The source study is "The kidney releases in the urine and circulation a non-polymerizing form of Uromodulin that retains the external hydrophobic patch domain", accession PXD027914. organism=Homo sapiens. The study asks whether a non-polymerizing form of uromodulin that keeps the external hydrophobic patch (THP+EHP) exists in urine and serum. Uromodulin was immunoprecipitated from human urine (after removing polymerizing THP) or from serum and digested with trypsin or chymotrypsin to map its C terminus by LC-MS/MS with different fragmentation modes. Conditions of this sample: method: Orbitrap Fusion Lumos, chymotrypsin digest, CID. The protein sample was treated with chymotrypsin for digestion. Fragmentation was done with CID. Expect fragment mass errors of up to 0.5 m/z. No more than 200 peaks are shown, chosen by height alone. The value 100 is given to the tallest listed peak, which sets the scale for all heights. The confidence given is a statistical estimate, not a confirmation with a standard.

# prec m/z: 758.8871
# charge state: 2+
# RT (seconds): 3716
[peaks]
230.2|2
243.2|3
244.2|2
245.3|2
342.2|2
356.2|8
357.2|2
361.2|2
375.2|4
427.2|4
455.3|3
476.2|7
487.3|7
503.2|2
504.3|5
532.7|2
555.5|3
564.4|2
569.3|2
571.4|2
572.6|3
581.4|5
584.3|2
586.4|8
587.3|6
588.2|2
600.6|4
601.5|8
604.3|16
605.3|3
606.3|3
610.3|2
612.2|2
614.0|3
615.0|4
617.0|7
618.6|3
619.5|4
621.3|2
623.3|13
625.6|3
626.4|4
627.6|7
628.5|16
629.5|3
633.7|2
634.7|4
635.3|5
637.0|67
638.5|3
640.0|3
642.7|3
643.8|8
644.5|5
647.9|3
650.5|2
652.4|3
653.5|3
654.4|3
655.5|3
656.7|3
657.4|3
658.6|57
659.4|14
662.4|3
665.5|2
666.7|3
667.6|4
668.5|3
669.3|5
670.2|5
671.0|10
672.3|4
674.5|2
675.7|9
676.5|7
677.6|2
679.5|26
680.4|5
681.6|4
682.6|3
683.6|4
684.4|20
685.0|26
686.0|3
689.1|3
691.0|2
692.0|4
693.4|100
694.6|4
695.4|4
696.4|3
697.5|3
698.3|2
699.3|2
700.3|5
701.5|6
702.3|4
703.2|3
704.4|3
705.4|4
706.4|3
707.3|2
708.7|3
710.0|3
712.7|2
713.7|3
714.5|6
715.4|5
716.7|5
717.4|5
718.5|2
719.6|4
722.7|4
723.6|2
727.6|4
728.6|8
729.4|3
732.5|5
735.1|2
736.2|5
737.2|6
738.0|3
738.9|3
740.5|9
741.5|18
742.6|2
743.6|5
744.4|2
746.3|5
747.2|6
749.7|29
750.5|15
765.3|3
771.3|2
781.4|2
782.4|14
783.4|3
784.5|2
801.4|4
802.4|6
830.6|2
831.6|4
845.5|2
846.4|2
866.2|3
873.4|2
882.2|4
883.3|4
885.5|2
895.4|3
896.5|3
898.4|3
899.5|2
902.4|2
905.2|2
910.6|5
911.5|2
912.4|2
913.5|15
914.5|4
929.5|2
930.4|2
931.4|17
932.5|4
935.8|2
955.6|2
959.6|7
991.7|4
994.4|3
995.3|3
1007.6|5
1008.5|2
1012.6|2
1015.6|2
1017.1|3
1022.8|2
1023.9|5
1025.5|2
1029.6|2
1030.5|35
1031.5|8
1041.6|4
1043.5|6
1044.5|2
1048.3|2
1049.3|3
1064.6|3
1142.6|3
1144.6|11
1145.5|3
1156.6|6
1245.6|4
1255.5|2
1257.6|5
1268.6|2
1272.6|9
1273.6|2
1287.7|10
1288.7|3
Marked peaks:
- 487.3: y4
- 586.4: y5 +V
- 913.5: y8 +PTE
- 1041.6: y9 +K
- 1156.6: y10 +D
- 1287.7: y11 +M
- 230.2: b2 +TQ
- 361.2: b3 +M
- 476.2: b4 +D
- 604.3: b5 +K
- 802.4: b7 +PT
- 931.4: b8 +E
- 1030.5: b9 +V
- 1144.6: b10 +N
- 1272.6: b11 +Q
- 637.0: b11++
- 693.4: b12++ +I
- 356.2: y3-NH3
- 684.4: b6-NH3
- 749.7: p-H2O++
- 357.2: y3-NH3 isotope
- 605.3: b5 isotope
- 932.5: b8 isotope
- 1031.5: b9 isotope
- 1145.5: b10 isotope
- 1273.6: b11 isotope
- 1288.7: y11 isotope
Best match: TQMDKPTEVNQIL
Est. probability: 0.99
Molecular formula: C64H109N17O23S
Calculated mass: 1515.7603 Da
Precursor mass error: -0.4 ppm
Explained intensity: 34%
Bonds covered: 10 of 12
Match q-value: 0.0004
Protein match: Bifunctional epoxide hydrolase 2 (EPHX2, P34913)
Protein positions: 526-538